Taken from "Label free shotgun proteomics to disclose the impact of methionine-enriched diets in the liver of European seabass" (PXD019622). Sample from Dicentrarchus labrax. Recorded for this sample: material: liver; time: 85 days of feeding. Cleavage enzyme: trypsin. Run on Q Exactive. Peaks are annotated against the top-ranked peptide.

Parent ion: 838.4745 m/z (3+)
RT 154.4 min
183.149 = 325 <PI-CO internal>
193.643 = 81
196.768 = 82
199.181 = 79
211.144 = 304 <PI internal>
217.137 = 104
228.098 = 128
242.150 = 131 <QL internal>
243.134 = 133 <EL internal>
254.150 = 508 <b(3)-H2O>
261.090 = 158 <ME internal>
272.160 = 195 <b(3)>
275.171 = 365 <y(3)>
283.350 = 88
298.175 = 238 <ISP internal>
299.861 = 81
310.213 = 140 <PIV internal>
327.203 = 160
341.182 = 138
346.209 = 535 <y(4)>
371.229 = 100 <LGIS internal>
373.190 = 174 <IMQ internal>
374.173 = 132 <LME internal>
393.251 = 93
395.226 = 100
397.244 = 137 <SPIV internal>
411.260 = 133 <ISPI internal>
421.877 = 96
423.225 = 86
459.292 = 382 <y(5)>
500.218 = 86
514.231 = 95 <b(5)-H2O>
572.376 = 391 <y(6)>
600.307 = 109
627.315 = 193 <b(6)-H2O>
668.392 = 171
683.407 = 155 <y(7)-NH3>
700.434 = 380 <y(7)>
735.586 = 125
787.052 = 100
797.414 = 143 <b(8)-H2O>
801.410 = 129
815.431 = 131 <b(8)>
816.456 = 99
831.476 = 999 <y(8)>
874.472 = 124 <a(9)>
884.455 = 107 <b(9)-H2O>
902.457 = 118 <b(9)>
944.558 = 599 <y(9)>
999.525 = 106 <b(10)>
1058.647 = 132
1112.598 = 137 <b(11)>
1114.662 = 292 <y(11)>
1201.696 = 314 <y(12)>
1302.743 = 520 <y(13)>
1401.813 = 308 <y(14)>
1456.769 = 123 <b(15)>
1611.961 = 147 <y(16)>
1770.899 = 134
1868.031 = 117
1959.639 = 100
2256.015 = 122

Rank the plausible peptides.
#1 GTLMELGISPIVTSGLIMQLLAGAK, firm

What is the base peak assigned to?
At m/z 831.476: y(8), corresponding to the last 8 residues (MQLLAGAK), charge 1+.

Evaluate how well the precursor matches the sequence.
With a calculated m/z of 838.4742, the error comes to +0.3 ppm.